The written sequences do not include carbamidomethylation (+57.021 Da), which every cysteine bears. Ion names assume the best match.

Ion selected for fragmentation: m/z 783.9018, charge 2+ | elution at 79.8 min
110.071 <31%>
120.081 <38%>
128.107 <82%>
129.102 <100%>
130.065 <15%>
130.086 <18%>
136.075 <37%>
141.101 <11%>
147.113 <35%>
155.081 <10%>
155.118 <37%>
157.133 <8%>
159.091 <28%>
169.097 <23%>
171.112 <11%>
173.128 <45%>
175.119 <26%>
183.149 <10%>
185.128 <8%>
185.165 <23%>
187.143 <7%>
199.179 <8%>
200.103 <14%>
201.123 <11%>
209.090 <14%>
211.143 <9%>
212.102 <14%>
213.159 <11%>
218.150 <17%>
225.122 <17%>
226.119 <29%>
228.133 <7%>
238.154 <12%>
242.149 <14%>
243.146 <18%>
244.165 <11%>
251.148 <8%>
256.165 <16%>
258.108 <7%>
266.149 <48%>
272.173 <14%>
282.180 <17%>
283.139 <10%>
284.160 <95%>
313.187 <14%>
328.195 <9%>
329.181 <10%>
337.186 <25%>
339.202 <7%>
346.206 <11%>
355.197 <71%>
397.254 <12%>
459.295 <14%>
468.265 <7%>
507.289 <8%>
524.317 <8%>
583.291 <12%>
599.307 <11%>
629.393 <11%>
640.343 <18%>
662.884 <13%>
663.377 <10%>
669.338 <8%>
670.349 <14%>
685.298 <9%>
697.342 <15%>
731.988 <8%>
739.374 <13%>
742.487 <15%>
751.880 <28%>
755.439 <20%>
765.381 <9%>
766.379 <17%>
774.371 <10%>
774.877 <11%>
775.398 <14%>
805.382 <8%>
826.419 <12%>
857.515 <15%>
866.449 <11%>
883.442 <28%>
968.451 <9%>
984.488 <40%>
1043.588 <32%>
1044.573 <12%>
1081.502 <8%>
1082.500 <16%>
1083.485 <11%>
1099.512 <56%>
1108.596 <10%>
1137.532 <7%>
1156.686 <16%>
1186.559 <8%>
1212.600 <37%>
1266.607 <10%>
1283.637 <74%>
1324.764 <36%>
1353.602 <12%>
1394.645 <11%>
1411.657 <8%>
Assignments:
y1 +K 147.113
y3 +LH 397.254
y5 +NE 640.343
y6 +W 826.419
y7 +G 883.442
y8 +T 984.488
y9 +D 1099.512
y10 +L 1212.600
b2 +(ac)-LQ 284.160
b3 +A 355.197
y1-H2O 129.102
y1-NH3 130.086
y9-H2O 1081.502
y12-H2O++ 697.342
b2-H2O 266.149
b3-H2O 337.186
b11-NH3 1266.607
a1 128.107
a2 256.165
int. AL-CO 157.133
int. AL 185.128
int. QA 200.103
int. LH 251.148
int. QAL 313.187
immonium H 110.071
immonium W 159.091
Candidates, best first:
1) (ac)-LQALDTGWNELHK, probability 0.80
Precursor neutral mass: 1565.789 Da

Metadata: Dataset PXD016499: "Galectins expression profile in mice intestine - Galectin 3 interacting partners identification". Organism of origin: Mus musculus. The digesting enzyme was trypsin. The fragmentation method was HCD.